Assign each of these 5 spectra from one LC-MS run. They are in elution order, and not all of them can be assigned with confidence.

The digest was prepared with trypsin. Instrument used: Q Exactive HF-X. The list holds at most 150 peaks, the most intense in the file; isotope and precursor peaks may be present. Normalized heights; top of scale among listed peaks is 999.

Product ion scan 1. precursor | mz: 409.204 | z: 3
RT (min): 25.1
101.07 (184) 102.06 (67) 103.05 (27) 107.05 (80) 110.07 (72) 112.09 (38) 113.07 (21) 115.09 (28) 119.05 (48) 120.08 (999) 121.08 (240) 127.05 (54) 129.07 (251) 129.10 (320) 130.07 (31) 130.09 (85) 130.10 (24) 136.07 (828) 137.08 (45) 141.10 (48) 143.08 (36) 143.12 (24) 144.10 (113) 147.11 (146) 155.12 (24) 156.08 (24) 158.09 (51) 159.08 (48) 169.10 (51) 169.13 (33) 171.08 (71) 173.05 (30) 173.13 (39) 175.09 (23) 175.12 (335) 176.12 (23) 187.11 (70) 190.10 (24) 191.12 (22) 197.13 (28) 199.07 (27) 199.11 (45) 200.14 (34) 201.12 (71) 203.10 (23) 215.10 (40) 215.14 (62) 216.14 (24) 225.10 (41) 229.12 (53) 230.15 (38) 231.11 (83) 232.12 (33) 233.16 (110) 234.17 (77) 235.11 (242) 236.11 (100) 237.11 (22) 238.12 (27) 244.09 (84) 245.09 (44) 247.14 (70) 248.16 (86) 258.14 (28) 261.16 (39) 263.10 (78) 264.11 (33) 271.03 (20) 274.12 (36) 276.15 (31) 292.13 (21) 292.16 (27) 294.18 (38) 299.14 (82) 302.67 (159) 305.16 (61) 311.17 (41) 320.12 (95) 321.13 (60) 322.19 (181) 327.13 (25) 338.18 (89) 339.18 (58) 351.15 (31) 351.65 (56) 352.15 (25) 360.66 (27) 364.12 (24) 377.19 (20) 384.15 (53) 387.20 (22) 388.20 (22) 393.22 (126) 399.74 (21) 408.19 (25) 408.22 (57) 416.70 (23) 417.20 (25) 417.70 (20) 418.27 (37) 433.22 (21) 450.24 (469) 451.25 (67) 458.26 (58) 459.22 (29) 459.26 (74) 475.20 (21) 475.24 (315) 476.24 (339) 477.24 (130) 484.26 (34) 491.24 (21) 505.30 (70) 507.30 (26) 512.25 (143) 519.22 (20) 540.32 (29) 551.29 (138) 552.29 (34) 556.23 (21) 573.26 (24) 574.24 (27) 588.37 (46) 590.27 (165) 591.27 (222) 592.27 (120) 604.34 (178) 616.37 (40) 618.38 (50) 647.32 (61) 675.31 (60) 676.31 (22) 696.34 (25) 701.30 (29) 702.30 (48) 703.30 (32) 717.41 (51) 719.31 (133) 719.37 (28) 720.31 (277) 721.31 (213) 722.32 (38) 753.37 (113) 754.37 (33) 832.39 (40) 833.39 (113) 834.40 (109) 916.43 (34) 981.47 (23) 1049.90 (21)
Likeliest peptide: KYYGYTGAFR
Match confidence: 99%
Share of listed intensity explained: 35%
Peak assignments:
ion	m/z
y1	175.12
y2	322.19
y3	393.22
y4	450.24
y5	551.29
y5^2+	276.15
b2	292.16
b4	512.25
b5	675.31
y1-NH3	158.09
y2-NH3	305.16
y4-NH3	433.22
y6-H2O	696.34
y7-H2O	753.37
y7-H2O^2+	377.19
y8-H2O	916.43
a4	484.26
a5	647.32
internal YYG	384.15
imm. R-NH3	112.09
imm. F	120.08
imm. Y	136.07
imm. F isotope	121.08
imm. Y isotope	137.08
y1 isotope	176.12
y4 isotope	451.25
y5 isotope	552.29
b5 isotope	676.31
y7-H2O isotope	754.37

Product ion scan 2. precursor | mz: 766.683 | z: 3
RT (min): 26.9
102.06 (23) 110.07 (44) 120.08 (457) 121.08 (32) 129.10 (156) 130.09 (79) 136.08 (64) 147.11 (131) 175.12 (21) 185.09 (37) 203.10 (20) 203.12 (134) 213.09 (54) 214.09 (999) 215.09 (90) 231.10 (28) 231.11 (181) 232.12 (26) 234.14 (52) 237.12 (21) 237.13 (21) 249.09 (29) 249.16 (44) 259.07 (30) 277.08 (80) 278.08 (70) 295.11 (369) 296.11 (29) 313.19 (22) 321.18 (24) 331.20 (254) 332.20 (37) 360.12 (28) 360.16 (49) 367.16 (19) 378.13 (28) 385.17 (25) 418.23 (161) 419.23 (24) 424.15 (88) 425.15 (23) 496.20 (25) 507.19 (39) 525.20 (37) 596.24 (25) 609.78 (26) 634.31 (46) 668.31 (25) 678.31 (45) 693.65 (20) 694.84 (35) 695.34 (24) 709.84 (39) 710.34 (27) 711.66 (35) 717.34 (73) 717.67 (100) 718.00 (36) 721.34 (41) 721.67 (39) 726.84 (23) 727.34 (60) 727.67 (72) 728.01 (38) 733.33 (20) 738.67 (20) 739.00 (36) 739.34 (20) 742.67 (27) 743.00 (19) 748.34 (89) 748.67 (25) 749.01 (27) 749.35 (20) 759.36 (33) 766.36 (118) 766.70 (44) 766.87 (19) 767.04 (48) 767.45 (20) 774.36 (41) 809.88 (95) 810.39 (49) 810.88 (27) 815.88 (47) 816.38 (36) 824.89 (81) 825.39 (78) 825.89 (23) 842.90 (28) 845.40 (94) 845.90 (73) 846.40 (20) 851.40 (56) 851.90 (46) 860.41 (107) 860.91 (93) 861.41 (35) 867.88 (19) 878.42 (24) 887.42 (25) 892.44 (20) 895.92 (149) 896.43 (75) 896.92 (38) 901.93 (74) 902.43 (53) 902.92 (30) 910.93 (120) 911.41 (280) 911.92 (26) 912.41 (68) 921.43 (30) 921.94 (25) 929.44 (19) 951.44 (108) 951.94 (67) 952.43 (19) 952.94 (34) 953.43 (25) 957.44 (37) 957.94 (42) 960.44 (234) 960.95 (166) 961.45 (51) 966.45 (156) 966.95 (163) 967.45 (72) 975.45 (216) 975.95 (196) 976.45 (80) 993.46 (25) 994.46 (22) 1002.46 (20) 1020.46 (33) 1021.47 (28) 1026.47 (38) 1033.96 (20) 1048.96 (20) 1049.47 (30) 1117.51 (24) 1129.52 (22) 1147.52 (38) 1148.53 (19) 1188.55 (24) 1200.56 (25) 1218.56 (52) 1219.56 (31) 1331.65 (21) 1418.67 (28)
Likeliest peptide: FM[+15.9949]ETATESLAK[+162.0528]YNSESPSK
Match confidence: 70%
Competing matches: none of these (prob. 30%)
Peak assignments:
ion	m/z
y1	147.11
y2	234.14
y3	331.20
y4	418.23
y6	634.31
y7	748.34
y8	911.41
y15^2+	887.42
y17^2+	1002.46
b2	295.11
b3	424.15
b4	525.20
b5	596.24
y1-H2O	129.10
y1-NH3	130.09
y3-H2O	313.19
y14-H2O^2+	842.90
y15-H2O^2+	878.42
y16-NH3^2+	929.44
y17-H2O^2+	993.46
b2-CH4SO	231.11
b3-CH4SO	360.16
b4-H2O	507.19
b14-NH3^2+	867.88
internal M[+15.9949]ET-H2O	360.12
internal M[+15.9949]ET	378.13
imm. E	102.06
imm. F	120.08
imm. Y	136.08
imm. F isotope	121.08
b2-CH4SO isotope	232.12
b2 isotope	296.11
y3 isotope	332.20
y4 isotope	419.23
b3 isotope	425.15
y7 isotope	749.35
y8 isotope	912.41

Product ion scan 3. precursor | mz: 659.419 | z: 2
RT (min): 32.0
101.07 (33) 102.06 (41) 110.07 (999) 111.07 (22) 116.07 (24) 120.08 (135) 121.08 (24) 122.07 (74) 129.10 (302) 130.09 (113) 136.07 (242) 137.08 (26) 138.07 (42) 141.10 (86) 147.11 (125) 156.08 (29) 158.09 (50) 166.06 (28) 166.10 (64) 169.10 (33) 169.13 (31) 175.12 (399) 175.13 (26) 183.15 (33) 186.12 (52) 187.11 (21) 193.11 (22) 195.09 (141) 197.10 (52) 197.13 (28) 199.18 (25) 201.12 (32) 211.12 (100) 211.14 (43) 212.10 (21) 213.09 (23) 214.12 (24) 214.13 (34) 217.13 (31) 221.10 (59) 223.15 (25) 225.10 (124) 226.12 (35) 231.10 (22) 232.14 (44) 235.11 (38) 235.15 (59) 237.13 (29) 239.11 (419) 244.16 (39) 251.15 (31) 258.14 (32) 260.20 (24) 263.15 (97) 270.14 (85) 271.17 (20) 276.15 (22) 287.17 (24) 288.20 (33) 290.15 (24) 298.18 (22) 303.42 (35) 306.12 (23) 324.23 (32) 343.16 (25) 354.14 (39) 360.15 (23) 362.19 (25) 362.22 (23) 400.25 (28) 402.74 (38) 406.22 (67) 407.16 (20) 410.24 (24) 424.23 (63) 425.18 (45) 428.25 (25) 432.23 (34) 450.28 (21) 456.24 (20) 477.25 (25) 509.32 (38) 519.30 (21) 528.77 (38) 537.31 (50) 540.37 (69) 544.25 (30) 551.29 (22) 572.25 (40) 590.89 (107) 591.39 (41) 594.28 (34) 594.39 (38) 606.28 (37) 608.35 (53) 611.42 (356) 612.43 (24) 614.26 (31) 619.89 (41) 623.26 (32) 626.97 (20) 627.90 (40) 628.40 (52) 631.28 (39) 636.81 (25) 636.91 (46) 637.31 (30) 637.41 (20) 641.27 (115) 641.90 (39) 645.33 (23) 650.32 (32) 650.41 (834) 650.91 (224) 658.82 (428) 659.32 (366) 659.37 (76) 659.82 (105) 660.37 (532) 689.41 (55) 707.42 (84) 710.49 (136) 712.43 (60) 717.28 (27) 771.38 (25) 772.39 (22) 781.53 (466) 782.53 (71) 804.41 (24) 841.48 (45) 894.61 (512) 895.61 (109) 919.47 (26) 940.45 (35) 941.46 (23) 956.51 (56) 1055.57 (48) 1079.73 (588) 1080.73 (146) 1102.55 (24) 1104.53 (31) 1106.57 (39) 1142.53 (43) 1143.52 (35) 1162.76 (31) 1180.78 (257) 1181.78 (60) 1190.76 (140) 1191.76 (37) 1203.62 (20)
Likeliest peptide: HTK[+57.0215]LAVPIILR
Match confidence: 90%
Share of listed intensity explained: 53%
Peak assignments:
ion	m/z
y1	175.12
y2	288.20
y5	611.42
y6	710.49
y7	781.53
y8	894.61
y9	1079.73
y9^2+	540.37
y10	1180.78
y10^2+	590.89
b2	239.11
b3	424.23
b4	537.31
b5	608.35
b6	707.42
b7^2+	402.74
y1-NH3	158.09
y2-NH3	271.17
y5-NH3	594.39
y10-H2O	1162.76
b2-H2O	221.10
b3-H2O	406.22
b4-H2O	519.30
b6-H2O	689.41
b8-H2O^2+	450.28
a2	211.12
a4	509.32
p-H2O^2+	650.41
internal VP-CO	169.13
internal PI-CO	183.15
internal VP	197.13
internal PI	211.14
internal TK[+57.0215]	287.17
internal PII	324.23
internal TK[+57.0215]L	400.25
imm. H	110.07
imm. H isotope	111.07
y10^2+ isotope	591.39
y5 isotope	612.43
p-H2O^2+ isotope	650.91
y7 isotope	782.53
y8 isotope	895.61
y9 isotope	1080.73
y10 isotope	1181.78

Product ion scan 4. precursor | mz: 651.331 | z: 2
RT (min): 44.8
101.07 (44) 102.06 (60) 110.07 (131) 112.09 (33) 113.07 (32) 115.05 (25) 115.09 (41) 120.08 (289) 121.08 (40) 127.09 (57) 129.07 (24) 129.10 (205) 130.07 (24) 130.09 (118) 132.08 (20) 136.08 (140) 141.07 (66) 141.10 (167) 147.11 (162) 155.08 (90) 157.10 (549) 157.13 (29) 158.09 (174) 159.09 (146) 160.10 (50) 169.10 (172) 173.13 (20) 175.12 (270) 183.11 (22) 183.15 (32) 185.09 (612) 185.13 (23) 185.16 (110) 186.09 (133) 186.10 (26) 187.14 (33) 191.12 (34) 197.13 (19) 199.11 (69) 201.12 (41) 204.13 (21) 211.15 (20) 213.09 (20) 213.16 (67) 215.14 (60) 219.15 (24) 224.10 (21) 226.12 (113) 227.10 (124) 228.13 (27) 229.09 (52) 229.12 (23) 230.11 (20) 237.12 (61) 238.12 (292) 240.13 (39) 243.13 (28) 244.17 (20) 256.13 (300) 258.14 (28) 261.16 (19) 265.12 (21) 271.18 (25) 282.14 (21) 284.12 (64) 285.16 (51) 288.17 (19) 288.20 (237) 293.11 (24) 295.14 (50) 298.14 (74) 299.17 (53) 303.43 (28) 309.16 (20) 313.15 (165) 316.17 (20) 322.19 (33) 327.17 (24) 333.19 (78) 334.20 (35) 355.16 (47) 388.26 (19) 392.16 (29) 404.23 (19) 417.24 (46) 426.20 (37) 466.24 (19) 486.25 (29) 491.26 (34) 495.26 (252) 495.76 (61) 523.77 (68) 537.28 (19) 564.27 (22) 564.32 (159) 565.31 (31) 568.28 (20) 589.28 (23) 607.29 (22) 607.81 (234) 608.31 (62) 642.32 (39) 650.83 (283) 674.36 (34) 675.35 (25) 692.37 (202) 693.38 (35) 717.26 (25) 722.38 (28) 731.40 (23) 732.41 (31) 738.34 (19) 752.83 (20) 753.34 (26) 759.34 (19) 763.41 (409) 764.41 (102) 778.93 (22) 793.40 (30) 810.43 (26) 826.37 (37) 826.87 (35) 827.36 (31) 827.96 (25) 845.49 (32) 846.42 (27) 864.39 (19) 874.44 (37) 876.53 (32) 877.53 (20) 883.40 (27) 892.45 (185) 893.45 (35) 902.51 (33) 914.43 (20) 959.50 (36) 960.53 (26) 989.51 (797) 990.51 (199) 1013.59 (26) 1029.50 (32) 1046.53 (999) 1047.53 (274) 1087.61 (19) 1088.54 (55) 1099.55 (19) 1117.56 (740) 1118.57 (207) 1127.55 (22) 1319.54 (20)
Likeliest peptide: SPAGPEAQFELR
Match confidence: 99%
Share of listed intensity explained: 72%
Peak assignments:
ion	m/z
y1	175.12
y2	288.20
y3	417.24
y4	564.32
y5	692.37
y6	763.41
y7	892.45
y8	989.51
y8^2+	495.26
y9	1046.53
y9^2+	523.77
y10	1117.56
y11^2+	607.81
b2	185.09
b3	256.13
b4	313.15
b8	738.34
b11	1127.55
y1-NH3	158.09
y2-NH3	271.18
y5-H2O	674.36
y5-NH3	675.35
y7-H2O	874.44
y8-H2O^2+	486.25
y9-NH3	1029.50
y10-H2O	1099.55
b3-H2O	238.12
b4-H2O	295.14
a2	157.10
a3	228.13
a4	285.16
internal GP-CO	127.09
internal AG	129.07
internal PA-CO	141.10
internal GP	155.08
internal PA	169.10
internal PE-CO	199.11
internal EL-CO	215.14
internal PAG	226.12
internal PE	227.10
internal EL	243.13
internal GPE	284.12
internal PEA	298.14
internal AGPE	355.16
internal PEAQ	426.20
imm. Q	101.07
imm. E	102.06
imm. R-NH3	112.09
imm. F	120.08
imm. F isotope	121.08
y8^2+ isotope	495.76
y4 isotope	565.31
y11^2+ isotope	608.31
y5 isotope	693.38
y6 isotope	764.41
y7 isotope	893.45
y8 isotope	990.51
y9 isotope	1047.53
y10 isotope	1118.57

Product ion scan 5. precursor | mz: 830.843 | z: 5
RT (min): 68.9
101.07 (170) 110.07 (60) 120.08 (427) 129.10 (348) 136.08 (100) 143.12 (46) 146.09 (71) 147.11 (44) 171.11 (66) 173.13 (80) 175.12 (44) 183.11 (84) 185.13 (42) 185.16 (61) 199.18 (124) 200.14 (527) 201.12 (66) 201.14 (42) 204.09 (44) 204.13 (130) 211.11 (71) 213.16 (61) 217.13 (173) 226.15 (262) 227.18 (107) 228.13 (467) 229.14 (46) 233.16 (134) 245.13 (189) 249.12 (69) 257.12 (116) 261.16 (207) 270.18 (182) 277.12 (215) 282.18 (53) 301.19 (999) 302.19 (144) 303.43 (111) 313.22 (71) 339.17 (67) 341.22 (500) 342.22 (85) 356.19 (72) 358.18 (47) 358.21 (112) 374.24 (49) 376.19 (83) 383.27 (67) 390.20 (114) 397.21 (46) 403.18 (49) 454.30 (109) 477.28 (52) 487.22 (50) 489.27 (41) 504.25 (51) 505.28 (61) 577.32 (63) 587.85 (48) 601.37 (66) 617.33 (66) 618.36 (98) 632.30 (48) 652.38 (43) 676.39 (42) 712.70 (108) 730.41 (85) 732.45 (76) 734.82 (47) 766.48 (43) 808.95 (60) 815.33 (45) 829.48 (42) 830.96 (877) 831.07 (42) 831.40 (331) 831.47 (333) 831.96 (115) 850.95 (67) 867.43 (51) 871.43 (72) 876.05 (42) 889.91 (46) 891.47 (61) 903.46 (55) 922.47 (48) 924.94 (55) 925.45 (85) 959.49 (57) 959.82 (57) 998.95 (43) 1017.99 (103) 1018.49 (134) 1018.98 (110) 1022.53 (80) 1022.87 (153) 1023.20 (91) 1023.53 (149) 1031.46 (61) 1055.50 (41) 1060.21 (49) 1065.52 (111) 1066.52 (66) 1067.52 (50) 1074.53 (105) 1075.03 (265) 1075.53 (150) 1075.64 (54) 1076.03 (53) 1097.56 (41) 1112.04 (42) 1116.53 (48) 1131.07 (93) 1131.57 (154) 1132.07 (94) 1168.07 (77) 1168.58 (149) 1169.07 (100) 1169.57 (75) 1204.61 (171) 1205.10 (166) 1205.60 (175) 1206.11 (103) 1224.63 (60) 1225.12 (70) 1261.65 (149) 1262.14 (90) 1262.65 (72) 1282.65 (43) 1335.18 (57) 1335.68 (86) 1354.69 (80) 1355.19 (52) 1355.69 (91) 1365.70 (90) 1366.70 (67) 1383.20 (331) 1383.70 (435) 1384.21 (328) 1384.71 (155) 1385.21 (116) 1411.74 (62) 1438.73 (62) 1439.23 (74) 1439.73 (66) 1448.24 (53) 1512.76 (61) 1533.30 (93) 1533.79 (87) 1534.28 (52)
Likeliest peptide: NLLLFEVQQPFLFLLWDQQHKFPVFMGRVYDPK[+57.0215]
Match confidence: 30%
Competing matches: NLLLFEVQQPFLFLLWDQQHKFPVFMGRVYD[+57.0215]PK (prob. 5%); none of these (prob. 65%)
The peaks do not settle the modification site.
Peak assignments (first sequence):
ion	m/z
y1	204.13
y2	301.19
y7	891.47
y11	1365.70
y12	1512.76
y17^2+	1075.03
y18^2+	1168.07
y19^2+	1224.63
y21^2+	1354.69
y21^3+	903.46
y24^2+	1533.30
y24^3+	1022.53
b2	228.13
b3	341.22
b4	454.30
b5	601.37
b6	730.41
b2-NH3	211.11
a2	200.14
a3	313.22
internal VQQ	356.19
internal FEV-H2O	358.18
internal PFL	358.21
internal LLF	374.24
internal FEV	376.19
internal LFE	390.20
internal LFEV	489.27
internal FEVQ	504.25
internal PFLF	505.28
internal PFLFL	618.36
imm. Q	101.07
imm. H	110.07
imm. F	120.08
imm. Y	136.08
a2 isotope	201.14
b2 isotope	229.14
y2 isotope	302.19
b3 isotope	342.22
y24^3+ isotope	1022.87
y24^3+ 2nd isotope	1023.20
y24^3+ 3rd isotope	1023.53
y17^2+ isotope	1075.53
y17^2+ 2nd isotope	1076.03
y18^2+ isotope	1168.58
y18^2+ 2nd isotope	1169.07
y18^2+ 3rd isotope	1169.57
y19^2+ isotope	1225.12
y21^2+ isotope	1355.19
y21^2+ 2nd isotope	1355.69
y11 isotope	1366.70